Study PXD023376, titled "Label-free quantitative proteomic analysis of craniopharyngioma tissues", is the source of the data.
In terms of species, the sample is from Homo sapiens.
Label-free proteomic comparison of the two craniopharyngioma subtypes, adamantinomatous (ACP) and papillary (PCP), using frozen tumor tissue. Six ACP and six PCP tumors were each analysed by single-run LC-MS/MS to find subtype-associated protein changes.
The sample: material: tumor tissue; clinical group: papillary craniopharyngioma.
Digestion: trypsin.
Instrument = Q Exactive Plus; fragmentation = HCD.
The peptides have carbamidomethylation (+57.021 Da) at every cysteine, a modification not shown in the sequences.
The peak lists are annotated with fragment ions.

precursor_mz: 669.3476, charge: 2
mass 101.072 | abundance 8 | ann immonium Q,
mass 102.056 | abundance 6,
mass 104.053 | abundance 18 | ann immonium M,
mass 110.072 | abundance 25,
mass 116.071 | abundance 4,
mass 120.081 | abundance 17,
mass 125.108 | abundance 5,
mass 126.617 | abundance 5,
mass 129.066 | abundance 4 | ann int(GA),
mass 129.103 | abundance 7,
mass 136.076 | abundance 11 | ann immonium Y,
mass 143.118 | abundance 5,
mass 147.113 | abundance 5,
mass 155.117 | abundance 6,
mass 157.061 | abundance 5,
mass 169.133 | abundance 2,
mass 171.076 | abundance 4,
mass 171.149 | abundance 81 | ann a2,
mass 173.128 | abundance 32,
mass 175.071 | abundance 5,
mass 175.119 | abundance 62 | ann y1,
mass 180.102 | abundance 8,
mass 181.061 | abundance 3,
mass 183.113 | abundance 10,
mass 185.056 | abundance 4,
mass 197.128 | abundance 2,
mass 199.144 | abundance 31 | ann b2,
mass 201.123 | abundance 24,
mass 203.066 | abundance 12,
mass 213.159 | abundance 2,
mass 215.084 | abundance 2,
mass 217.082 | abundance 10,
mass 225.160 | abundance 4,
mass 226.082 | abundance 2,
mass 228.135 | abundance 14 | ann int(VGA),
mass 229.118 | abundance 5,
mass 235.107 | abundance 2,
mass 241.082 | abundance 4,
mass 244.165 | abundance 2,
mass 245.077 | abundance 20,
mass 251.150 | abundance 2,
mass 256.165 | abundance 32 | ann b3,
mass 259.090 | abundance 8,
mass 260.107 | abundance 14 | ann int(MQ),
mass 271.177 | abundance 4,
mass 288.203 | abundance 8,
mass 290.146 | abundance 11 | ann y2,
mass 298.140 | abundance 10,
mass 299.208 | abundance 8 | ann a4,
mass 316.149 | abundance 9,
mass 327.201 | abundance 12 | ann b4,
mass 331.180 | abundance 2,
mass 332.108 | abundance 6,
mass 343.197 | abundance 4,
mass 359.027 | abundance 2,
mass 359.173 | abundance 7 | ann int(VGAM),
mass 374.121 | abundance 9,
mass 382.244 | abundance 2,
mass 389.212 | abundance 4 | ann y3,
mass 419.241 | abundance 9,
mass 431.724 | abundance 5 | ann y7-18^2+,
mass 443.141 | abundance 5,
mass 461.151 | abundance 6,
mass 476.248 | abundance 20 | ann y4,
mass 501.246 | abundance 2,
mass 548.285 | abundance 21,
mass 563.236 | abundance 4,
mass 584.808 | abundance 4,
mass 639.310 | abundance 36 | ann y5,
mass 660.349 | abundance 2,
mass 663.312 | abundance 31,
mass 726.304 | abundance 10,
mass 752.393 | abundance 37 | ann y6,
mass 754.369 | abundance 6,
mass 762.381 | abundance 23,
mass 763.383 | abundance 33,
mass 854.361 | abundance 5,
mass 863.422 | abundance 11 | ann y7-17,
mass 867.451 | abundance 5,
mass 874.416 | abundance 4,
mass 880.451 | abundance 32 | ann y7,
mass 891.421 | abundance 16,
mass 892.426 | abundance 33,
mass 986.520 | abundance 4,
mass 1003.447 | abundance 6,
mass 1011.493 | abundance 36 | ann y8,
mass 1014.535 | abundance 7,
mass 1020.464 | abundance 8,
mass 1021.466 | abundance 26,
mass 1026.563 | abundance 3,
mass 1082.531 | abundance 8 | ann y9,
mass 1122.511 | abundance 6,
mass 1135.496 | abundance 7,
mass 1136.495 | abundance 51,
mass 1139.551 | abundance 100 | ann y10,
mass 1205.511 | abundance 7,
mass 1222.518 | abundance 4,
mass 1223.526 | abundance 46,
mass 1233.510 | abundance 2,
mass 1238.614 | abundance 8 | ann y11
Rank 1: VVGAMQLYSVDR, probability 0.99
Chemical formula: C58H96N16O18S | Calculated mass: 1336.6809 Da | Mass error: -0.2 ppm | Cleavages seen: 11 of 11 | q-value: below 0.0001